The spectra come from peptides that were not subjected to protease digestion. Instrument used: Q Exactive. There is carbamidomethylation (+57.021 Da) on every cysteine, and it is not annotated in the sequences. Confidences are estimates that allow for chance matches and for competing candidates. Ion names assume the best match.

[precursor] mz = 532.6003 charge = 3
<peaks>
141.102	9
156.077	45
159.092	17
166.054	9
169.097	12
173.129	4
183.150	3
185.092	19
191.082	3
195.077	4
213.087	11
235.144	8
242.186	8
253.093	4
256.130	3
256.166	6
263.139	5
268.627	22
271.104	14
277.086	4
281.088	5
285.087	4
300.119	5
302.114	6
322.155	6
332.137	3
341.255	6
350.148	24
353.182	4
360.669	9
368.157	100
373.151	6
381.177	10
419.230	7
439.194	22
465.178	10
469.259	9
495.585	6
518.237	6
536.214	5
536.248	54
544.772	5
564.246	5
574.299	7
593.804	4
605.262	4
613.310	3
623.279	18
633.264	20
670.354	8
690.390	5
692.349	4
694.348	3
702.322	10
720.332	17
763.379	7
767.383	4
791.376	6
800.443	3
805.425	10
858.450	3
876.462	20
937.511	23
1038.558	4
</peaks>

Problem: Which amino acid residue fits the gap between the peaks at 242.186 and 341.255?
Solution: The peaks are 99.069 apart, matching valine (V) with residue mass 99.068.

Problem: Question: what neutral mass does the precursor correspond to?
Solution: Neutral mass: 1594.779 Da; formula: (m/z − 1.00728) × 3.

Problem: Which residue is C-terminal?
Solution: H = histidine.

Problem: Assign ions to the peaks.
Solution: y1 +H (156.08) | y2 +D (271.10) | y3 +P (368.16) | y4 +A (439.19) | y5 +P (536.25) | y5++ (268.63) | y6 +S (623.28) | y7 +P (720.33) | y7++ (360.67) | y8 +A (791.38) | b2 +IK (242.19) | b3 +V (341.26) | b6 +YWD (805.43) | b7 +A (876.46) | y2-H2O (253.09) | y3-H2O (350.15) | y5-H2O (518.24) | y6-H2O (605.26) | y7-H2O (702.32) | b7-H2O (858.45) | int(AP-CO) (141.10) | int(AP) (169.10) | int(PS) (185.09) | int(PD) (213.09) | int(VY-CO) (235.14) | int(APS) (256.13) | int(VY) (263.14) | int(WD) (302.11) | int(APSP) (353.18) | int(WDA) (373.15) | int(PAPD) (381.18) | int(YWD) (465.18) | int(YWDA) (536.21) | int(VYWD) (564.25) | W immonium (159.09)

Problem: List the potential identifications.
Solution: IKVYWDAPSPAPDH [0.99]

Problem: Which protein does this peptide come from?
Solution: Ferric-chelate reductase 1 (FRRS1, Q8K385, Mus musculus), residues 126 to 139.